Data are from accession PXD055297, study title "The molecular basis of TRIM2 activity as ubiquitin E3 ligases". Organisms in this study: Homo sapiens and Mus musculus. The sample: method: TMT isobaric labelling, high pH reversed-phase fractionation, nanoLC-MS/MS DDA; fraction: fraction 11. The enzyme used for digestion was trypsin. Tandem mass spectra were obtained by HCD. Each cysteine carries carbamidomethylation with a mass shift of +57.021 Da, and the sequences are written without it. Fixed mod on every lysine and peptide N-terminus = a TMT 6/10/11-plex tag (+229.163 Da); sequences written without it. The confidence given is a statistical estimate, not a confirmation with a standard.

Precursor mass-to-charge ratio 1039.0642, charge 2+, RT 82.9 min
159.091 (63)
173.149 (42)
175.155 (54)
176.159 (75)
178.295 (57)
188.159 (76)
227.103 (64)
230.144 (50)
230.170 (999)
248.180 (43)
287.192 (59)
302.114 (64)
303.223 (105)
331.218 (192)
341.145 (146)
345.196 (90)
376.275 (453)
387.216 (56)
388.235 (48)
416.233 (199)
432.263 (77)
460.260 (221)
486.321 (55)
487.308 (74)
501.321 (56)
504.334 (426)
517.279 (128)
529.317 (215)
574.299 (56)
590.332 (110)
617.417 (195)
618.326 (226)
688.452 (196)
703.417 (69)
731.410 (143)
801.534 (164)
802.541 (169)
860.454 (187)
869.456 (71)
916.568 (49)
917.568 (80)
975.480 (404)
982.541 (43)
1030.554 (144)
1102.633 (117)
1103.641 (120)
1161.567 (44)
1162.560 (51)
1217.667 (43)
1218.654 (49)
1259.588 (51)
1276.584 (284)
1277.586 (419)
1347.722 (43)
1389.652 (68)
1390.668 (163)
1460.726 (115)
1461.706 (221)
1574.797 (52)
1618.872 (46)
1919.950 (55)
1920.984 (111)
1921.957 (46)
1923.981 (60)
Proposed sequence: TEGTLEDWDLAIQK - secure
PTMs: only the fixed ones | Formula: C87[13C]8H151N19[15N]2O30 | Calculated monoisotopic mass: 2076.1145 Da | Matched intensity: 69% | Cleavages seen: 13 of 13 | Protein: Spliceosome associated factor 3, U4/U6 recycling protein (Sart3, Q9JLI8) | Protein positions: 556-569 | Neutral mass: 2076.114 Da
Marked peaks: 230.170 is cleaved tag | 376.275 is y1 | 504.334 is y2 | 1277.586 is b9 13C | 975.480 is b7 | 1276.584 is b9 | 618.326 is b4 | 460.260 is b2 | 688.452 is y4 | 617.417 is y3 | 331.218 is b1 | 860.454 is b6 | 802.541 is y5 13C | 801.534 is y5 | 1030.554 is prec-NH3++ | 731.410 is b5 | 517.279 is b3 | 1103.641 is y7 13C | 1102.633 is y7 | 590.332 is a4 | 303.223 is a1 | 432.263 is a2 | 487.308 is y2-NH3 | 703.417 is a5 | 1389.652 is b10 | 302.114 is int. DW | 159.091 is W immonium | 486.321 is y2-H2O | 916.568 is y6 | 1161.567 is b8 | 1217.667 is y8